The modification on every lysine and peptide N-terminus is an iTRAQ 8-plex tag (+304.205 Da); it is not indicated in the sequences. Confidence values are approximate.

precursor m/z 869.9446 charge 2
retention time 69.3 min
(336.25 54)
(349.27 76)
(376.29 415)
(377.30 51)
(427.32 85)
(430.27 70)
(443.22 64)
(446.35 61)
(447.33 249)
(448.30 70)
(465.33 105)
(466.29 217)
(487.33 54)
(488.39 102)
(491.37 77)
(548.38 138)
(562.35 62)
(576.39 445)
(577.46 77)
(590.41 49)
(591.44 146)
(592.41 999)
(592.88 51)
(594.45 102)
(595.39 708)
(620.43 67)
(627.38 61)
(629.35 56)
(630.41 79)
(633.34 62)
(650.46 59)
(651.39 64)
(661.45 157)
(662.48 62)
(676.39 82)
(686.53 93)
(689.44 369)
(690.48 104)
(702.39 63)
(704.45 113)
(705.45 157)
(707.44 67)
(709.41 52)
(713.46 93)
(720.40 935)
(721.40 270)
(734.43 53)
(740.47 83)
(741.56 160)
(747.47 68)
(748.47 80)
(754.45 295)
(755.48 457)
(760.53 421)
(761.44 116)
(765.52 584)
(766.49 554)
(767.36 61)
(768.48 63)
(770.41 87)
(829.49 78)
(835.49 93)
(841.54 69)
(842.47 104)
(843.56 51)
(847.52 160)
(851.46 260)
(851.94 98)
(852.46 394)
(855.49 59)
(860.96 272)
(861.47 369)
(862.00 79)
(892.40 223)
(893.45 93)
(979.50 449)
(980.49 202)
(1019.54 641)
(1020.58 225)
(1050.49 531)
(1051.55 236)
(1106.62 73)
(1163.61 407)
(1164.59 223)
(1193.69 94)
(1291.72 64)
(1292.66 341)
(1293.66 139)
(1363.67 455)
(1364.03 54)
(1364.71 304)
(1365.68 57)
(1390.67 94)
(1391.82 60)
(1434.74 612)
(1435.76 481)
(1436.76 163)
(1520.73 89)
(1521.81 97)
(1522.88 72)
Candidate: AAELASGDSANVSSR
Confidence in the match: 0.99
Formula: C63[13C]7H119N22[15N]O28; Intensity explained: 47%; Bonds covered: 12 of 14; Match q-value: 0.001; Measured neutral mass: 1737.875 Da; Stretches of unproven order: S13-R15
Fragment annotation: 349.27 -> y3 | 448.30 -> y4 | 562.35 -> y5 | 633.34 -> y6 | 720.40 -> y7 | 835.49 -> y8 | 892.40 -> y9 | 979.50 -> y10 | 1050.49 -> y11 | 1163.61 -> y12 | 1292.66 -> y13 | 1363.67 -> y14 | 376.29 -> b1 | 447.33 -> b2 | 576.39 -> b3 | 689.44 -> b4 | 760.53 -> b5 | 847.52 -> b6 | 1019.54 -> b8 | 1106.62 -> b9 | 1291.72 -> b11 | 1390.67 -> b12 | 702.39 -> y7-H2O | 829.49 -> b6-H2O | 548.38 -> a3 | 661.45 -> a4 | 860.96 -> precursor-H2O++ | 377.30 -> b1 iso1 | 577.46 -> b3 iso1 | 690.48 -> b4 iso1 | 721.40 -> y7 iso1 | 761.44 -> b5 iso1 | 893.45 -> y9 iso1 | 980.49 -> y10 iso1 | 1020.58 -> b8 iso1 | 1051.55 -> y11 iso1 | 1164.59 -> y12 iso1 | 1293.66 -> y13 iso1 | 1391.82 -> b12 iso1

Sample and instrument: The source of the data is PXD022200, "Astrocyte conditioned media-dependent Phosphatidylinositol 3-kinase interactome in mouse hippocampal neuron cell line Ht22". The sample material stems from Mus musculus. The digest was prepared with trypsin. Precursors were fragmented using CID; instrument: Orbitrap Fusion. Fragments were measured at unit resolution, so match them within 0.5 m/z.